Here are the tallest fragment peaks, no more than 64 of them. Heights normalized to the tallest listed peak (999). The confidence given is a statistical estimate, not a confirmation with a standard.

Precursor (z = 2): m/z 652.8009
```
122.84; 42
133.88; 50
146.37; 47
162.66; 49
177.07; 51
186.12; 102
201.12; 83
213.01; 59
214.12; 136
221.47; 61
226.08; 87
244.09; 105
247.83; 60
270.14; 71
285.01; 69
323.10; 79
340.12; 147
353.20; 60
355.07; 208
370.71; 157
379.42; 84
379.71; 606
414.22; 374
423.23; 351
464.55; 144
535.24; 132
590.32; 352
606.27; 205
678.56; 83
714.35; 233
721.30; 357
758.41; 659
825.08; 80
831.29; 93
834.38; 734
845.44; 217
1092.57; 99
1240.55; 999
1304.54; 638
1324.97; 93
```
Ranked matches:
#1 ENNIIDAGDSEK (90%)
Elemental formula: C52H85N15O24
Theoretical neutral mass: 1303.5892 Da
Intensity explained: 21%
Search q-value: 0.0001
Order not shown by the fragments: E1-N2, N3-I4, G8-K12
Fragment matches: 226.08 = b2-H2O+, 244.09 = b2+, 340.12 = b3-H2O+, 535.24 = y5+, 606.27 = y6+, 721.30 = y7+, 834.38 = y8+

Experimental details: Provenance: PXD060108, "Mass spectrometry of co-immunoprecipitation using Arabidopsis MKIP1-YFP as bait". Species of origin: Arabidopsis thaliana. Proteolysis was carried out with trypsin. The peptides were measured on Q Exactive. Note that fragments of known charge are reported as if singly charged.